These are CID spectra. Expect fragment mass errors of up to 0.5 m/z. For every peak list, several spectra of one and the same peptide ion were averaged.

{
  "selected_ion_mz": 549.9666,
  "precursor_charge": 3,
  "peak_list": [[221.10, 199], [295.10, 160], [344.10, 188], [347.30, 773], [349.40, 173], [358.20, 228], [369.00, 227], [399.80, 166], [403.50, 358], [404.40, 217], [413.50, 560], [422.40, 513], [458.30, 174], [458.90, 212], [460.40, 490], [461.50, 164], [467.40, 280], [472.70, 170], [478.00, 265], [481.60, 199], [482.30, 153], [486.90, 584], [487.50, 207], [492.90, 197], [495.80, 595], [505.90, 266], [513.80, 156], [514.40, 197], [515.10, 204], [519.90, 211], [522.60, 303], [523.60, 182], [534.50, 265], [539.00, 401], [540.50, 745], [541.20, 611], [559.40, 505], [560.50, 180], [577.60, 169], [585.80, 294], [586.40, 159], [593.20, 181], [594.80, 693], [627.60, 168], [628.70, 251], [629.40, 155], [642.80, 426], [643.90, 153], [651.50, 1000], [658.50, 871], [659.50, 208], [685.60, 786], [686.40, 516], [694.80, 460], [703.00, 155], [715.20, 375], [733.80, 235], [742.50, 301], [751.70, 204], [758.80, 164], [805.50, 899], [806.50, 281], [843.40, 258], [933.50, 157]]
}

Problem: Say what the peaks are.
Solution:
347.30	y3
358.20	b7++
403.50	y7++
422.40	b8++
460.40	y4
461.50	y4 M+1
467.40	y8++
495.80	b9++
541.20	y9++
559.40	y5
560.50	y5 M+1
585.80	b11-H2O++
594.80	b11++
651.50	b12++
658.50	y6
659.50	y6 M+1
694.80	b13++
751.70	b14++ or y14-H2O++
805.50	y7
806.50	y7 M+1
843.40	b8

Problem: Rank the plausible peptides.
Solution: QHASSGFQFVVISLK, 99%

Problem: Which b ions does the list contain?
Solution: b7, b8, b9, b11, b12 and b13.

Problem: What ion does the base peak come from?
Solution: The signal at m/z 651.50 is annotated b12++: the first 12 residues (QHASSGFQFVVI), charge 2+.

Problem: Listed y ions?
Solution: y3, y4, y5, y6, y7, y8 and y9.

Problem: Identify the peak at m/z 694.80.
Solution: That peak, m/z 694.80, is b13++: the first 13 residues (QHASSGFQFVVIS), charge 2+.